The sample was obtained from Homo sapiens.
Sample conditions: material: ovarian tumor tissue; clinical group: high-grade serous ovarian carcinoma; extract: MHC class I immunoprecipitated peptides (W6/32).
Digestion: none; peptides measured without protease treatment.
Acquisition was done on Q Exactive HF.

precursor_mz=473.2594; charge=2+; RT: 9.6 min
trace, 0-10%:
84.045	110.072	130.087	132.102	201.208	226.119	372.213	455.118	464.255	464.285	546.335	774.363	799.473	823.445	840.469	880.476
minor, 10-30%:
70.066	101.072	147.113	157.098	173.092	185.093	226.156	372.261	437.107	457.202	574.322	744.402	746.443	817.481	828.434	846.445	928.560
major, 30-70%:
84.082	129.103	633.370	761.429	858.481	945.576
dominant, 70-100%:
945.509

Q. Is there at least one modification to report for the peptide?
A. No, none.

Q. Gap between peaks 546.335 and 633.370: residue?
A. Gap of 87.035 observed, consistent with residue mass 87.032 for serine (S).

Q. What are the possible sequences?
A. {"SPQSGRKSV": "very high"}

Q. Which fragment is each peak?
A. 70.066: immonium P | 84.045: immonium Q-17 | 84.082: immonium K-17 | 101.072: immonium Q | 157.098: a2 | 185.093: b2 | 372.213: y7-18^2+ | 457.202: b5 | 464.255: precursor-18^2+ | 546.335: y5 | 633.370: y6 | 744.402: y7-17 | 761.429: y7 | 828.434: b8 | 840.469: y8-18 | 858.481: y8 | 945.509: precursor
Looks chimeric with: KASSSLPKK (2+, m/z 473.29): 147.113: y1 | 372.261: y3 | 574.322: b6 | 746.443: y7 | 799.473: b8 | 817.481: y8